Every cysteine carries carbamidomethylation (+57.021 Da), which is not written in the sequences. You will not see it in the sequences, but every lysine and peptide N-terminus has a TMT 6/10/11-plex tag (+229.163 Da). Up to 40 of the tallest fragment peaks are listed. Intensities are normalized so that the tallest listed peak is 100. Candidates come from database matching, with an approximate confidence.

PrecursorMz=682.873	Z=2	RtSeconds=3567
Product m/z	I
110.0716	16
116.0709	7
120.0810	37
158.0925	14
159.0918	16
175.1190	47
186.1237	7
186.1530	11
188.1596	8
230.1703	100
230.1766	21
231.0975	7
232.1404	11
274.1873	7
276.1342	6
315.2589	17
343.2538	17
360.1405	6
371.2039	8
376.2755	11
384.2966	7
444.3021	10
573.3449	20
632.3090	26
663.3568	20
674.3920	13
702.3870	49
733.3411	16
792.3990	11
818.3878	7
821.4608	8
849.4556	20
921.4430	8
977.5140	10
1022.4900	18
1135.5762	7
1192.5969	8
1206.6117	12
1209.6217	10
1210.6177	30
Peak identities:
- y1+, 175.12
- y2+, 274.19
- y5+, 663.36
- y6+, 792.40
- y7+, 921.44
- y8+, 1022.49
- b1+, 343.25
- b2+, 444.30
- b3+, 573.34
- b4+, 702.39
- b5+, 849.46
- b6+, 977.51
- y1-NH3+, 158.09
- y3-NH3+, 371.20
- a1+, 315.26
- a4+, 674.39
- a5+, 821.46
- int(TE), 231.10
- int(FQ), 276.13
- int(TEE), 360.14
- Imm-F, 120.08
- whole tag, 230.17
Top candidate: LTEEFQNVR (0.99)
Modified residues: only the fixed ones | Elemental formula: C57[13C]4H98N15[15N]O19 | Share of listed intensity explained: 66% | Backbone bonds with an ion: 8 of 8 | Source protein: rRNA methyltransferase 2, mitochondrial (MRM2, Q9UI43) | Observed mass: 1363.731 Da | Residues whose order the peaks leave open: none

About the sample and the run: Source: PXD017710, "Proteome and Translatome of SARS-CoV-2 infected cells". Species sampled: Homo sapiens. Sample conditions: run type: fraction series; material: cells; fraction: 3. Protein digestion was performed with trypsin. Data were collected with HCD fragmentation on Q Exactive HF.